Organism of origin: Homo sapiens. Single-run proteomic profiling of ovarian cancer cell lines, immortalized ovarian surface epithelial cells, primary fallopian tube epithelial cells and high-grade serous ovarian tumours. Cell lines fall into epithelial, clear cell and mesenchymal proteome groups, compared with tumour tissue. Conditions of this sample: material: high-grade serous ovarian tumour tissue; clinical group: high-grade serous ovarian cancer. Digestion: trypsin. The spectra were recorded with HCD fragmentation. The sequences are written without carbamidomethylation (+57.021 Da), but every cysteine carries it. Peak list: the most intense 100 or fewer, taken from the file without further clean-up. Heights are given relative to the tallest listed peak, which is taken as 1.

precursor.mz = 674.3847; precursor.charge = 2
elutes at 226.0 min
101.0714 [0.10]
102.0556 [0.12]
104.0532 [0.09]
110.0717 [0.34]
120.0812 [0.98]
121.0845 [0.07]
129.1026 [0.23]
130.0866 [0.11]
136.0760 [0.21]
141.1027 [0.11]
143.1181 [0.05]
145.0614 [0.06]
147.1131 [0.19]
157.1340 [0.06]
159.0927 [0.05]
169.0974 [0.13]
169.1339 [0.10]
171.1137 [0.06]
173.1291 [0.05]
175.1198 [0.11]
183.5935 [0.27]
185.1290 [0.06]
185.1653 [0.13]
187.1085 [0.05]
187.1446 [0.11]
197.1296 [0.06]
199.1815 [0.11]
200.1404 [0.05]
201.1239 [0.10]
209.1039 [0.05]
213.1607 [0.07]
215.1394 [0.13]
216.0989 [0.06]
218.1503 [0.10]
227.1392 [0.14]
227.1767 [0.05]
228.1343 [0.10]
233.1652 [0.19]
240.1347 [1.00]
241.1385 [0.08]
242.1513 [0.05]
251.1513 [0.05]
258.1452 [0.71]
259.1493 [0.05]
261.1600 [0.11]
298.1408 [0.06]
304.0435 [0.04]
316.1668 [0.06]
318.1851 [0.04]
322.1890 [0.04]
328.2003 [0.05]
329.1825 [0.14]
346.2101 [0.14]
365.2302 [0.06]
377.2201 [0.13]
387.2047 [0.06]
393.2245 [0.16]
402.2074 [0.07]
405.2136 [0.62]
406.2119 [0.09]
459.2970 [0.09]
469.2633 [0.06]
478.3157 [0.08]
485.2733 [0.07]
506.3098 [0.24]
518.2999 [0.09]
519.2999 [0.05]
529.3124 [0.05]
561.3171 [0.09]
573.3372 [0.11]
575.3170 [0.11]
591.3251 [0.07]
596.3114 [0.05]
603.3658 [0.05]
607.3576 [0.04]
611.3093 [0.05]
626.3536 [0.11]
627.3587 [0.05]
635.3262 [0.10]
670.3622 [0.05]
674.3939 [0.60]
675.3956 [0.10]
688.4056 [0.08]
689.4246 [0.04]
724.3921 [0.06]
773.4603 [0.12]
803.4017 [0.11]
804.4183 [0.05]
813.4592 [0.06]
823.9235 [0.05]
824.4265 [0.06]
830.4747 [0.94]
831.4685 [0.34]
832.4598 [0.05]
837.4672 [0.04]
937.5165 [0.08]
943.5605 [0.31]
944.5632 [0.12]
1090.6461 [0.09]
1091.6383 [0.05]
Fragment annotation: 147.1131 [y1], 218.1503 [y2], 346.2101 [y3], 459.2970 [y4], 573.3372 [y5], 773.4603 [y7], 830.4747 [y8], 943.5605 [y9], 145.0614 [b1], 258.1452 [b2], 405.2136 [b3], 518.2999 [b4], 575.3170 [b5], 129.1026 [y1-H2O], 130.0866 [y1-NH3], 200.1404 [y2-H2O], 201.1239 [y2-NH3], 328.2003 [y3-H2O], 329.1825 [y3-NH3], 240.1347 [b2-H2O], 387.2047 [b3-H2O], 377.2201 [a3], 143.1181 [int LG-CO], 171.1137 [int LG], 216.0989 [int TN], 228.1343 [int NL], 233.1652 [int LF-CO], 242.1513 [int LQ], 261.1600 [int LF], 318.1851 [int FLG], 101.0714 [imm Q], 120.0812 [imm F], 121.0845 [imm F isotope], 241.1385 [b2-H2O isotope], 259.1493 [b2 isotope], 519.2999 [b4 isotope], 944.5632 [y9 isotope]
First choice: (+43.01)-TLFLGVTNLQAK (confidence 0.99)
Precursor error: -0.7 ppm
Intensity explained: 55%
Organism: Homo sapiens